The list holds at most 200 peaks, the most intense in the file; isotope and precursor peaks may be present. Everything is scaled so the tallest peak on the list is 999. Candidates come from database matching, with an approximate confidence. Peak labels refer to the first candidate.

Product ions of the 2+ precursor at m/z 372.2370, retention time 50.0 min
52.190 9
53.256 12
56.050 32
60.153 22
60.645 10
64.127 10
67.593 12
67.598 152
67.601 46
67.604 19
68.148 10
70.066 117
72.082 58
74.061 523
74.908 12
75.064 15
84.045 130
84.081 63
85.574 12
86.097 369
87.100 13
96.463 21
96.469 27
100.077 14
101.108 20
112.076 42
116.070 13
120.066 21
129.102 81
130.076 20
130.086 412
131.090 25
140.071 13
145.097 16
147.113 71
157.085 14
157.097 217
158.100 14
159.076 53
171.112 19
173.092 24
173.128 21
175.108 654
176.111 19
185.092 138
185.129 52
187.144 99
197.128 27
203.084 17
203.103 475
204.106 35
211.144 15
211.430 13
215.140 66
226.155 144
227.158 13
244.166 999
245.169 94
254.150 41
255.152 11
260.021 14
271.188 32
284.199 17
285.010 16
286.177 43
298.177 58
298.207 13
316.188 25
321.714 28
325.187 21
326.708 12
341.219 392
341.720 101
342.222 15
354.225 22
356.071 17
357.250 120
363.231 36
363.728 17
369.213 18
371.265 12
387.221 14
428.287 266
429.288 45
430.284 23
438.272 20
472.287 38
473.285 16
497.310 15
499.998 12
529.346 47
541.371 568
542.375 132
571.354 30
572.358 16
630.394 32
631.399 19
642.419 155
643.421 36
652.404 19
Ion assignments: 147.11 y1, 244.17 y2, 357.25 y3, 428.29 y4, 541.37 y5, 271.19 y5++, 642.42 y6, 321.71 y6++, 203.10 b2, 316.19 b3, 387.22 b4, 129.10 y1-H2O, 130.09 y1-NH3, 226.16 y2-H2O, 185.09 b2-H2O, 298.18 b3-H2O, 369.21 b4-H2O, 74.06 a1, 175.11 a2, 363.23 precursor-H2O++, 363.73 precursor-NH3++, 185.13 int. LA, 187.14 int. TL-CO, 197.13 int. TL-H2O, 211.14 int. LP, 215.14 int. TL, 286.18 int. TLA, 70.07 imm(P), 84.08 imm(K-NH3), 86.10 imm(L/I), 101.11 imm(K), 75.06 a1 13C, 87.10 imm(L/I) 13C, 131.09 y1-NH3 13C, 176.11 a2 13C, 204.11 b2 13C, 227.16 y2-H2O 13C, 245.17 y2 13C, 429.29 y4 13C, 542.38 y5 13C, 643.42 y6 13C
Likeliest peptide: TTLALPK [99%]
Molecular formula: C34H62N8O10; Calculated mass: 742.4589 Da; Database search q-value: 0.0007; Neutral mass: 742.459 Da; Residues the ladder does not order: none

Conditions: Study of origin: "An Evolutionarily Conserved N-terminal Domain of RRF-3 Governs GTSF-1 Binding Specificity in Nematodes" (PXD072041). The study's record names Caenorhabditis briggsae and Pristionchus pacificus. Sample conditions: material: whole animals (gravid adults); genotype: wild type; treatment: IgG control (rabbit IgG); time: adult; extract: immunoprecipitation. The sample was digested using trypsin. How were the spectra acquired? On Q Exactive Plus, using HCD.